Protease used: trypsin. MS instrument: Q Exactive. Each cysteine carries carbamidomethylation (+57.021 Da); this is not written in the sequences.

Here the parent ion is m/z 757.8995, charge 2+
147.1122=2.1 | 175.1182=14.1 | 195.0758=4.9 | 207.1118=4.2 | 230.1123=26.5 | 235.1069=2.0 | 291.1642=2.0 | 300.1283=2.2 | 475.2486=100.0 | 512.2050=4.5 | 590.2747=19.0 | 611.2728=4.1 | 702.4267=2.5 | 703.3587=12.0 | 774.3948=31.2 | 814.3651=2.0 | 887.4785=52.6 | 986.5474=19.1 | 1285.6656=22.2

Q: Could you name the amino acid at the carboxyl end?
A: Lysine (K)

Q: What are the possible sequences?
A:
1. TQGNQVLALDPSSGK	0.90

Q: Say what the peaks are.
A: 147.1122: y1 +K, 291.1642: y3 +SG, 475.2486: y5 +PS, 590.2747: y6 +D, 703.3587: y7 +L, 774.3948: y8 +A, 887.4785: y9 +L, 986.5474: y10 +V, 1285.6656: y13 +GNQ, 230.1123: b2 +TQ, 512.2050: b5-NH3, 611.2728: b6-NH3, 300.1283: int. QGN

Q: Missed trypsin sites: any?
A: Zero.